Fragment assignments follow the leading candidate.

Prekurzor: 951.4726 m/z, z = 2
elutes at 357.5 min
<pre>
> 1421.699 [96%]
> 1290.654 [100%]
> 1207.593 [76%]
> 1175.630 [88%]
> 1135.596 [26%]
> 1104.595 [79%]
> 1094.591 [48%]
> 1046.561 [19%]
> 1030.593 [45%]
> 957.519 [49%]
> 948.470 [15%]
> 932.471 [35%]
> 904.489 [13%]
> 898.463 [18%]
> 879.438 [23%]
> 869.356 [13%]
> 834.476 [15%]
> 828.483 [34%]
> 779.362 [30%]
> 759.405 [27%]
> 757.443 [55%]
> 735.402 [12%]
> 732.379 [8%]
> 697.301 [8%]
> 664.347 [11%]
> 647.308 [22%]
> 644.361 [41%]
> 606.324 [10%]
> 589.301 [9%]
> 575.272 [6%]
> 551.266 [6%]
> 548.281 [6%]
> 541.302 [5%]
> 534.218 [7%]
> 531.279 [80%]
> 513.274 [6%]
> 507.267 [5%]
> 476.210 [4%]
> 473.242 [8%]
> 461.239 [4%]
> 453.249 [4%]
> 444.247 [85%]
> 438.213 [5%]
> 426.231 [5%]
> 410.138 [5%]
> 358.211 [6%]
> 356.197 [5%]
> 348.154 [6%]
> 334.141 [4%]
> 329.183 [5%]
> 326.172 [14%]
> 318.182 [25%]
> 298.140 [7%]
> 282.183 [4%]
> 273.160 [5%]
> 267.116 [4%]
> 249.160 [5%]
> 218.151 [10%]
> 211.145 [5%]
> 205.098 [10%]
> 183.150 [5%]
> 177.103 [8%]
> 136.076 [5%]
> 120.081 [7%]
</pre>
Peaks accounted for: imm. F at 120.081, imm. Y at 136.076, a2 at 177.103, b2 at 205.098, y2 at 218.151, int. PEA at 298.140, b3 at 318.182, y3-H2O at 329.183, int. DAF at 334.141, int. AFE at 348.154, int. YMD at 410.138, y4-H2O at 426.231, y4 at 444.247, int. FEAL at 461.239, y5-H2O at 513.274, y5 at 531.279, y6 at 644.361, y7 at 757.443, y8 at 828.483, y9 at 957.519, y10 at 1104.595, y11 at 1175.630, y12 at 1290.654, y13 at 1421.699
Interpretation: GFLYMDAFEALLSPEAK - secure
Chemical formula: C89H132N18O26S; Mass error: +1.3 ppm; Intensity explained: 58%; Backbone bonds with an ion: 13 of 16; Measured neutral mass: 1900.931 Da; Order not shown by the fragments: G1-F2, P14-E15, A16-K17

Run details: Organisms in this study: Homo sapiens and Toxoplasma gondii RH. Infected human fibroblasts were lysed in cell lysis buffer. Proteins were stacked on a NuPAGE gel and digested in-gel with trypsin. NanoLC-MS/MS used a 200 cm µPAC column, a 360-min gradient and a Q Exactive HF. Conditions of this sample: strain: RH AP2XII-1 mAID / AP2XI-2 mAID; material: infected human foreskin fibroblast cells; genotype: AP2XII-1 and AP2XI-2 conditional double knockdown (auxin-inducible degron); treatment: indole-3-acetic acid (AP2 depletion); time: 48 h; medium: DMEM with 10% fetal bovine serum. Peptides were generated by digestion with trypsin. Source instrument: Q Exactive HF.